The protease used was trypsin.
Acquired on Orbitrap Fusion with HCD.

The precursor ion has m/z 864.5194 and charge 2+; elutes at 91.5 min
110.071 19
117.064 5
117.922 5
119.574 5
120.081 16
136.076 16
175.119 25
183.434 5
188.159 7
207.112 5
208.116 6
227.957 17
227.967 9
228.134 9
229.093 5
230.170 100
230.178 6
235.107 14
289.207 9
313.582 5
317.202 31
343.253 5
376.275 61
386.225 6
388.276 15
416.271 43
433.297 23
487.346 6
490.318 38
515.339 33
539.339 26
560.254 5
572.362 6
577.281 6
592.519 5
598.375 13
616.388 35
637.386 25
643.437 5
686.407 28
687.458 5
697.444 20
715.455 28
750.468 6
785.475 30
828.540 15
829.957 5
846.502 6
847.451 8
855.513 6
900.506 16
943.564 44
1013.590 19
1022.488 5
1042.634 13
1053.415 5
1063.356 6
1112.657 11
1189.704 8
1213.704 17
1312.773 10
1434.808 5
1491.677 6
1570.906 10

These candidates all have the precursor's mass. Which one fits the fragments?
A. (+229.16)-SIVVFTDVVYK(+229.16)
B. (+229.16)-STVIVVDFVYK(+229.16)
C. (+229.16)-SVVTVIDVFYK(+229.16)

Answer: C

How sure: 99%
Assigned peaks: 376.275 is y1; 539.339 is y2; 686.407 is y3; 785.475 is y4; 900.506 is y5; 1013.590 is y6; 1112.657 is y7; 1213.704 is y8; 1312.773 is y9; 317.202 is b1; 416.271 is b2; 515.339 is b3; 616.388 is b4; 715.455 is b5; 828.540 is b6; 943.564 is b7; 1042.634 is b8; 1189.704 is b9; 598.375 is b4-H2O; 697.444 is b5-H2O; 289.207 is a1; 388.276 is a2; 487.346 is a3; 687.458 is a5; 855.513 is p-H2O++; 120.081 is immonium F; 136.076 is immonium Y; 230.170 is whole tag